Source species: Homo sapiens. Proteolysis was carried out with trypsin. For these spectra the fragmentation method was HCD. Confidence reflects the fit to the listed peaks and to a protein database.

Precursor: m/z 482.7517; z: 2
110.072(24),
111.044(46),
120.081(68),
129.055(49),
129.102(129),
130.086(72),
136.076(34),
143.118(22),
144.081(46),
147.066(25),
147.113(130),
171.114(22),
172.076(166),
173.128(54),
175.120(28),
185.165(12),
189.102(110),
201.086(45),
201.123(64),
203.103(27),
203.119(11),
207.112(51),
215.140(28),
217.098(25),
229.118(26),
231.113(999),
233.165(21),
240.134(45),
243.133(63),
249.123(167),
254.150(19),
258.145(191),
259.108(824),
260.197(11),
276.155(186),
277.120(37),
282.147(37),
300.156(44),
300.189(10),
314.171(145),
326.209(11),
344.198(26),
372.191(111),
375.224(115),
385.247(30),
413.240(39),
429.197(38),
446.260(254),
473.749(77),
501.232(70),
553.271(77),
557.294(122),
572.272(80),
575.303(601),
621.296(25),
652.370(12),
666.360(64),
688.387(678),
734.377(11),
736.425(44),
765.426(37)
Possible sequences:
- [Acetyl]-SFIEAVEK - 99%
Mods: acetylation on the N-terminus
Taxon: Homo sapiens
Order taken from the database: S1-F2
Assignments:
147.113: y1
276.155: y2
375.224: y3
446.260: y4
575.303: y5
688.387: y6
277.120: b2
129.102: y1-H2O
130.086: y1-NH3
258.145: y2-H2O
557.294: y5-H2O
259.108: b2-H2O
372.191: b3-H2O
501.232: b4-H2O
572.272: b5-H2O
249.123: a2
473.749: prec-H2O^2+
143.118: internal AV-CO
171.114: internal AV
201.086: internal EA
201.123: internal VE-CO
215.140: internal IE-CO
229.118: internal VE
243.133: internal IE
282.147: internal EAV-H2O
300.156: internal EAV
314.171: internal IEA
413.240: internal IEAV
429.197: internal EAVE
120.081: immonium F